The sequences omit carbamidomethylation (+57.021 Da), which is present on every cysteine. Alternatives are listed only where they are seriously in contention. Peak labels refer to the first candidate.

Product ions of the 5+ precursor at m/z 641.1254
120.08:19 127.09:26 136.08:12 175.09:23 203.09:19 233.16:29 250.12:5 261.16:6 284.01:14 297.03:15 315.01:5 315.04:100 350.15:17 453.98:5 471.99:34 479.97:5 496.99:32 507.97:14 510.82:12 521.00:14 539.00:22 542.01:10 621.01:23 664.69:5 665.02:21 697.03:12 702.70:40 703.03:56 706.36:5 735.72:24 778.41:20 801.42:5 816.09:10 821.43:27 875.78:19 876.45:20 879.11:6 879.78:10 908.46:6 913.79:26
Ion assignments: 120.08 [Imm-F]; 136.08 [Imm-Y]; 175.09 [a2]; 203.09 [b2]; 350.15 [b3]; 621.01 [y15 3+]; 664.69 [y16 3+]; 702.70 [y17 3+]; 703.03 [y17 3+ isotope]; 735.72 [y18 3+]; 778.41 [y19 3+]; 821.43 [y20 3+]; 875.78 [y21 3+]; 913.79 [y22 3+]
Top hit: AMFINYEQVNMGDRFGQIMIENLRRR
Estimated confidence: 0.90
PTMs: none
Calculated monoisotopic mass: 3200.5794 Da
Error: +3.5 ppm
Matched intensity: 43%
Cleavages seen: 10 of 25
Taxon: Homo sapiens
Order not fixed by the main ion series: A1-M2, G12-R26

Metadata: The sample was taken from Homo sapiens. The peptides result from digestion with trypsin. The experiment used HCD for fragmentation.